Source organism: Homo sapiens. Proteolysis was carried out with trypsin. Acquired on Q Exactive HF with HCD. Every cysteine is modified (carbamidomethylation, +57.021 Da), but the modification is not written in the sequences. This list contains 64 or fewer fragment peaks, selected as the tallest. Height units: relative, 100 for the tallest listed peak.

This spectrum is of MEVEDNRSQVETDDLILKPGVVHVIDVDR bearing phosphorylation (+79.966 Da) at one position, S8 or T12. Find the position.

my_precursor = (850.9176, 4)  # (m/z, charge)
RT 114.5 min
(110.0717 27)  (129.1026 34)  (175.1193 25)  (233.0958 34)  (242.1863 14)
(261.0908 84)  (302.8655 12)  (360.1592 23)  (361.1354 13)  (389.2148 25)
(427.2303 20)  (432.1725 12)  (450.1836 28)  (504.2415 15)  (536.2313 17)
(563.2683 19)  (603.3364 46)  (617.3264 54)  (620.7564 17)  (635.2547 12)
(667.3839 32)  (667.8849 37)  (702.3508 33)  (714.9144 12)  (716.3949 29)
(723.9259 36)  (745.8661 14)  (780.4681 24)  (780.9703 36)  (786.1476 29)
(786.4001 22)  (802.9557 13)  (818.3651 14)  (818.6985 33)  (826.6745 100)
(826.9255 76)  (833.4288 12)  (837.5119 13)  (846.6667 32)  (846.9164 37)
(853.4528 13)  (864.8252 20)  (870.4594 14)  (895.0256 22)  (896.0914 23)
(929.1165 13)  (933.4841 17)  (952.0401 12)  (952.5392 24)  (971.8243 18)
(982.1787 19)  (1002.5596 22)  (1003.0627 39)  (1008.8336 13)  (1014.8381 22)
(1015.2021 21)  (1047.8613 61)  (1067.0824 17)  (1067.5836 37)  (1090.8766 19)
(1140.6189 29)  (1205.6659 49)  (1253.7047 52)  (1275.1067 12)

S8 is the site: MEVEDNRS(+79.97)QVETDDLILKPGVVHVIDVDR. Judged by y18++ at 1002.5596 and y19++ at 1067.0824, the fit is to S8 and not to T12.

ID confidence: confident, 99%
Interpreted peaks: 261.09 (b2+), 617.33 (y5+), 1205.67 (y11+), 603.34 (y11++), 1003.06 (y18++ iso1), 1067.58 (y19++ iso1), 846.92 (p-NH3++++ iso1), 667.88 (y12++ iso1), 780.97 (y14++ iso1), 723.93 (y13++), 233.10 (a2+), 667.38 (y12++), 846.67 (p-NH3++++), 716.39 (y6+), 110.07 (imm. H), 389.21 (y3+), 175.12 (y1+), 952.54 (y17++ iso1), 780.47 (y14++), 360.16 (b3+), 1002.56 (y18++), 427.23 (y7++), 864.83 (b14++), 536.23 (b9-H3PO4++), 1067.08 (y19++), 504.24 (y4+), 853.45 (y7+), 952.04 (y17++), 714.91 (y13-H2O++)